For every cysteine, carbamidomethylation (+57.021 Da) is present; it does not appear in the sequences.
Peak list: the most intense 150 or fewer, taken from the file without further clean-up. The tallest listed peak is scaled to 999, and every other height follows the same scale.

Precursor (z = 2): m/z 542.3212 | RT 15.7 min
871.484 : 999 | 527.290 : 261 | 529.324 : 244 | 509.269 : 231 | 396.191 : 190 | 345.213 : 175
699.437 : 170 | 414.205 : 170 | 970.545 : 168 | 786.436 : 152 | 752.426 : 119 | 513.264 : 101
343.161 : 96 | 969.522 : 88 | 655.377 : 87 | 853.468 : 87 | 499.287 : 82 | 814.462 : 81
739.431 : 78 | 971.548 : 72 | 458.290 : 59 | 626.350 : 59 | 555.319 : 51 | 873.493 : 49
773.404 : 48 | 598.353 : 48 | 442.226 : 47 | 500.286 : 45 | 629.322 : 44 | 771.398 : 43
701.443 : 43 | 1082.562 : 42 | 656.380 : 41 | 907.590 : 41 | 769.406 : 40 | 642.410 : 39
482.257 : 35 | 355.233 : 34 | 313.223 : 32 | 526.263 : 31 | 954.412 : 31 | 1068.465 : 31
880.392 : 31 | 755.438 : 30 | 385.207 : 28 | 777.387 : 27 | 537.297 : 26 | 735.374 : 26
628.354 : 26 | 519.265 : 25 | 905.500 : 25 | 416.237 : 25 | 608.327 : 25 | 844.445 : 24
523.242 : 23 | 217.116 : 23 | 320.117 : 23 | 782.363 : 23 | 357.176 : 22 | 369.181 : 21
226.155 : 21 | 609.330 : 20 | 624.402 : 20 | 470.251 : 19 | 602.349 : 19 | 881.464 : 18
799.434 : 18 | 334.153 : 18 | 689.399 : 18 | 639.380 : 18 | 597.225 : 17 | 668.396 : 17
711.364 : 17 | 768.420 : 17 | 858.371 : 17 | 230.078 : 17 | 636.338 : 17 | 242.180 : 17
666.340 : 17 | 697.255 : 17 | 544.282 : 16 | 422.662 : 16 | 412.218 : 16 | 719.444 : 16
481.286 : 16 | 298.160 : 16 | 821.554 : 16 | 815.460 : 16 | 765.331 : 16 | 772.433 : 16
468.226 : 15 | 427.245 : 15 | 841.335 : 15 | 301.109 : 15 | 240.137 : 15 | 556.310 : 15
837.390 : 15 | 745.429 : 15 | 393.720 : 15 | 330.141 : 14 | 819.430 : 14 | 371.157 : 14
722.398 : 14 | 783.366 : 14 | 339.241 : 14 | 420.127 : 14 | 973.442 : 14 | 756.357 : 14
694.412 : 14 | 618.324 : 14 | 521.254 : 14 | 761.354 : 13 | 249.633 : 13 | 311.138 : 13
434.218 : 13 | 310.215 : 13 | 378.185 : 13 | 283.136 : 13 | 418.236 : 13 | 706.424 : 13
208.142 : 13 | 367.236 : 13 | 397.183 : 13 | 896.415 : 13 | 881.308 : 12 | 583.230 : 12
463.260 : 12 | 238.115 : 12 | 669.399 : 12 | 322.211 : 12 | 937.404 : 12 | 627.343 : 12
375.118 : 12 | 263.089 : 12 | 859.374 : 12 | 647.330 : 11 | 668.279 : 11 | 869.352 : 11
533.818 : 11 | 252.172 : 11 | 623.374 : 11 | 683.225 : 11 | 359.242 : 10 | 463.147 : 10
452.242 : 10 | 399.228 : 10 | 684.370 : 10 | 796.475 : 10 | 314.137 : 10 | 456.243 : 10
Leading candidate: IVGDGIAIKPT (secure)
Modifications: none; Precursor mass error: -5.3 ppm; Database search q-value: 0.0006; Measured neutral mass: 1082.628 Da; Peptide ends: one end was not made by the enzyme
Matched peaks:
* 217.12 = y2
* 226.16 = internal-KP
* 230.08 = internal-GDG
* 252.17 = b3-H2O
* 313.22 = internal-AIK
* 343.16 = internal-GDGI
* 345.21 = y3
* 355.23 = internal-GIAI
* 357.18 = internal-DGIA
* 385.21 = b4
* 399.23 = y8-NH3 2+
* 427.25 = y9-H2O 2+
* 442.23 = b5
* 458.29 = y4
* 529.32 = y5
* 533.82 = prec-NH3 2+
* 537.30 = b6-H2O
* 555.32 = b6
* 598.35 = a7
* 608.33 = b7-H2O
* 609.33 = b7-H2O M+1
* 624.40 = y6-H2O
* 626.35 = b7
* 642.41 = y6
* 699.44 = y7
* 739.43 = b8
* 814.46 = y8
* 815.46 = y8 M+1
* 853.47 = y9-H2O
* 871.48 = y9
* 970.55 = y10
* 971.55 = y10 M+1

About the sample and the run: The peptides result from digestion with trypsin. Instrument of acquisition: timsTOF Pro.